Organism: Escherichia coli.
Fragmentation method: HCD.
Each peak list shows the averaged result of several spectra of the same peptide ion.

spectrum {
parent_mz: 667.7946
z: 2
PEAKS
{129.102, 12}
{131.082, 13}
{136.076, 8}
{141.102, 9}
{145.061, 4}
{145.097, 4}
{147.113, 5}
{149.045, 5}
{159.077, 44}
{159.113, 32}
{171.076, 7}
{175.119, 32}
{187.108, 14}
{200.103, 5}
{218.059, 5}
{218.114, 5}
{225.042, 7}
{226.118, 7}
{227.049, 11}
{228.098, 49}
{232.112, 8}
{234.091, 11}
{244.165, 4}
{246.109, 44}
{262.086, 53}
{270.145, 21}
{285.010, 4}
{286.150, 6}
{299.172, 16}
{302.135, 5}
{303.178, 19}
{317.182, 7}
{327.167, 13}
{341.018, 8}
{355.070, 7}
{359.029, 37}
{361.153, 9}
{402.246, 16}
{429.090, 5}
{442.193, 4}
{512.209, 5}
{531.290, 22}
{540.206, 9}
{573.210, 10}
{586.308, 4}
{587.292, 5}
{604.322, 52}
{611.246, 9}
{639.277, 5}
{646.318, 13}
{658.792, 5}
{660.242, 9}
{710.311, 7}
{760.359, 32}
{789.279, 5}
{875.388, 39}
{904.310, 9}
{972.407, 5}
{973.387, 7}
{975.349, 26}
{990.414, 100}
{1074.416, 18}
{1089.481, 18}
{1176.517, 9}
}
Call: TGSVDDNDEVQR 99%
PTMs: none
Elemental formula: C51H83N17O25
Calculated mass: 1333.5746 Da
Explained intensity: 55%
Bonds covered: 10 of 11
Fragment ions: 131.082 [a2], 145.061 [internal GS], 159.077 [b2], 159.113 [internal SV-CO], 175.119 [y1], 187.108 [internal SV], 218.114 [a3], 228.098 [b3-H2O], 246.109 [b3], 286.150 [y2-NH3], 302.135 [internal SVD], 303.178 [y2], 327.167 [b4-H2O], 402.246 [y3], 442.193 [b5-H2O], 531.290 [y4], 646.318 [y5], 658.792 [precursor-H2O++], 760.359 [y6], 875.388 [y7], 972.407 [y8-H2O], 973.387 [y8-NH3], 990.414 [y8], 1089.481 [y9], 1176.517 [y10]